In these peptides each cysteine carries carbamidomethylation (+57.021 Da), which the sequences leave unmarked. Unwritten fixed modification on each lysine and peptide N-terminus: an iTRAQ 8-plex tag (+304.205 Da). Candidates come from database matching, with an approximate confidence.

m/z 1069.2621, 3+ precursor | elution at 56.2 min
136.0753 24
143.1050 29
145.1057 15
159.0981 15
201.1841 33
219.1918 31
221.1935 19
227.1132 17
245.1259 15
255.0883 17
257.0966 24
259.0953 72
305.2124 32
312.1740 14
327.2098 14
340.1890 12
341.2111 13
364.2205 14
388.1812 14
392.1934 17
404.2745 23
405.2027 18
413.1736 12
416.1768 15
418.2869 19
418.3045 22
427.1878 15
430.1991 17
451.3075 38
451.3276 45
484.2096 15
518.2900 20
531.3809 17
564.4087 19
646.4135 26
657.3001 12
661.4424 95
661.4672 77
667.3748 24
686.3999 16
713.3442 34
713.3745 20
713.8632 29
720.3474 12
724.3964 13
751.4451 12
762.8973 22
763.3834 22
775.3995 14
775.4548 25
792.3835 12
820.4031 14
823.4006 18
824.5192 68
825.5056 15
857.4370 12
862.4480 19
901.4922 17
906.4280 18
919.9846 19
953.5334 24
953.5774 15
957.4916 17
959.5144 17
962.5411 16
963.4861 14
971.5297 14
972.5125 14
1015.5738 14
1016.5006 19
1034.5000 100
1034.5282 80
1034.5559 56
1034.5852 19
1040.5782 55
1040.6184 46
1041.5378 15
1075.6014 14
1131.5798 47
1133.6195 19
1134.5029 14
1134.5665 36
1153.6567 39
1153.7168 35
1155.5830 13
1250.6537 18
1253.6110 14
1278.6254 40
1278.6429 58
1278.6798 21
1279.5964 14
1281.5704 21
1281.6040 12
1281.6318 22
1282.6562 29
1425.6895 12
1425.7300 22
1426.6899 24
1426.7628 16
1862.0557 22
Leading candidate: LIDESGDPFFVLNSDVISEYPLK
Est. probability: 99%
Mass error: +18.4 ppm
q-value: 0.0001
Order not fixed by the main ion series: S5-D7, V11-V16, L22-K23
Annotated peaks: 564.4087 [y(2)] | 661.4672 [y(3)] | 824.5192 [y(4)] | 953.5774 [y(5)] | 1040.5782 [y(6)] | 1153.6567 [y(7)] | 418.3045 [b(1)] | 531.3809 [b(2)] | 646.4135 [b(3)] | 775.4548 [b(4)] | 1034.5282 [b(7)] | 1131.5798 [b(8)] | 1278.6429 [b(9)] | 1425.7300 [b(10)] | 901.4922 [b(6)-H2O] | 1016.5006 [b(7)-H2O] | 1250.6537 [a(9)] | 416.1768 [int(NSDV)] | 136.0753 [immonium Y] | 305.2124 [cleaved tag]

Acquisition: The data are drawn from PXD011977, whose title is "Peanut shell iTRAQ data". The sample is from Arachis hypogaea. Enzyme used for proteolysis: trypsin. Spectra from TripleTOF 5600.